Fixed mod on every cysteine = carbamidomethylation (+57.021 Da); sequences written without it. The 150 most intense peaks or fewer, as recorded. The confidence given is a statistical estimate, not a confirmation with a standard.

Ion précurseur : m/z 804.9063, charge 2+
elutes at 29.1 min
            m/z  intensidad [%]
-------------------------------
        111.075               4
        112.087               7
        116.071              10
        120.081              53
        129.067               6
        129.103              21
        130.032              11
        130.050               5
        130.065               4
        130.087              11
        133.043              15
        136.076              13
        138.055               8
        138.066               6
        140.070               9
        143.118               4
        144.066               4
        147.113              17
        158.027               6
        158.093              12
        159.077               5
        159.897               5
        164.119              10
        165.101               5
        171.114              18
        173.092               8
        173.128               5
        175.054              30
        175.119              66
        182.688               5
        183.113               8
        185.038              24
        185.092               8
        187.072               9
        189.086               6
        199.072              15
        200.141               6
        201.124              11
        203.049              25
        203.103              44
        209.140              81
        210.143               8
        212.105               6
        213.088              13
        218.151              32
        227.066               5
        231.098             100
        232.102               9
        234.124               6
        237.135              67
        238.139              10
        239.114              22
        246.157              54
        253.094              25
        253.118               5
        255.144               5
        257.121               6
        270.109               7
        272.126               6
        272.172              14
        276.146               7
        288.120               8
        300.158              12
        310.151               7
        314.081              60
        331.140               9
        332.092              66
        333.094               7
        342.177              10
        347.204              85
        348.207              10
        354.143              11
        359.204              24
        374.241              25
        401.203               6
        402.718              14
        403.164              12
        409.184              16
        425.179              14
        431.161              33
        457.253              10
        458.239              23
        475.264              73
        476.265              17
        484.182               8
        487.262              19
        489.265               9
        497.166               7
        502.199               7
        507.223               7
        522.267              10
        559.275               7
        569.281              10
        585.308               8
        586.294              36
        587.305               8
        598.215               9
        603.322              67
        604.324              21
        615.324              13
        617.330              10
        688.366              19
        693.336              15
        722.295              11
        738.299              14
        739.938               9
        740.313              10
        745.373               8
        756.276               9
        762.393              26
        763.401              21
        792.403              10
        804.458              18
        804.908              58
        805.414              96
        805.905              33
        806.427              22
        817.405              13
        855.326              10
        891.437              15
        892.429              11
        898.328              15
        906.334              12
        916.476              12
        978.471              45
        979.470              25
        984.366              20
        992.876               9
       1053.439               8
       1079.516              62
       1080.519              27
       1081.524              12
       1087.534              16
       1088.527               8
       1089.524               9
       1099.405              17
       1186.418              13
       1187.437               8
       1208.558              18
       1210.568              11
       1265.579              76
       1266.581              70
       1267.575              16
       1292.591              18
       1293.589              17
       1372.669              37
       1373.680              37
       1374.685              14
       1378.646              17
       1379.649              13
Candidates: {"HVGDLGNVEAGADGVAK": "secure"}
Modifications: none; Formula: C67H109N21O25; Explained intensity: 24%
Ions assigned: 805.414 is prec++ iso1, 209.140 is a2, 237.135 is b2, 804.908 is prec++, 1372.669 is y15, 1373.680 is y15 iso1, 218.151 is y2, 374.241 is y4, 129.103 is y1-H2O, 688.366 is y8, 1292.591 is b14, 1293.589 is b14 iso1, 147.113 is y1, 1087.534 is y12, 409.184 is b4, 693.336 is b7, 1374.685 is y15 iso2, 817.405 is y9, 916.476 is y10, 130.087 is y1-NH3, 201.124 is y2-NH3, 617.330 is y7, 792.403 is b8, 238.139 is b2 iso1, 522.267 is b5, 489.265 is y5, 210.143 is a2 iso1, 276.146 is b3-H2O, 200.141 is y2-H2O

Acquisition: The protease here was trypsin. Peptides were fragmented with HCD.